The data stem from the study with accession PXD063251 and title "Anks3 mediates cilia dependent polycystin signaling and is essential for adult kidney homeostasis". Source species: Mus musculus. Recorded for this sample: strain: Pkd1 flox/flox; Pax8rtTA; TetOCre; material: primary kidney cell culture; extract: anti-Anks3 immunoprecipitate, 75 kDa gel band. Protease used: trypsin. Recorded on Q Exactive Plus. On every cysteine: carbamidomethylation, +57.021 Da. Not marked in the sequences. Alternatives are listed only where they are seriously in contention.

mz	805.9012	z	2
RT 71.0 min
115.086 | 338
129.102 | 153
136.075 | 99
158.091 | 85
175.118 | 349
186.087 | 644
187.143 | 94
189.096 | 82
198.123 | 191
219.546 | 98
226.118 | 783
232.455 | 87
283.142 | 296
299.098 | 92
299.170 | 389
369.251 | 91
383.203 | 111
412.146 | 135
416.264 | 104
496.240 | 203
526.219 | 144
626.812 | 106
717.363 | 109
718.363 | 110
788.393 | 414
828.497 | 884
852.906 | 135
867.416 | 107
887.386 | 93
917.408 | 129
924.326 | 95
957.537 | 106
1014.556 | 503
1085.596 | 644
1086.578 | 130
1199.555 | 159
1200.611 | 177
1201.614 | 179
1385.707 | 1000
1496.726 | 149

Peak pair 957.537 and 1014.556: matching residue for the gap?
Taking the difference yields 57.019, in agreement with glycine (G), residue mass 57.021.

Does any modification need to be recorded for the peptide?
None to report.

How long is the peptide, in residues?
The peptide is 16 residues long.

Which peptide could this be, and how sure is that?
1) PQGGADAGEPTTLLQR: fairly confident

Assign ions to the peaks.
158.091: y1-NH3 | 175.118: y1 | 186.087: internal QG | 198.123: a2 | 226.118: b2 | 283.142: b3 | 416.264: y3 | 526.219: b6 | 828.497: y7 | 957.537: y8 | 1014.556: y9 | 1085.596: y10 | 1200.611: y11 | 1201.614: y11 isotope | 1385.707: y14 | 1496.726: y15-NH3

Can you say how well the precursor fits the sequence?
Computed m/z 805.9103, giving -11.3 ppm error.

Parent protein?
DNA-binding protein Rfx5 (Rfx5, Q9JL61), residues 17 to 32.

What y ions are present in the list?
y1, y3, y7, y8, y9, y10, y11 and y14.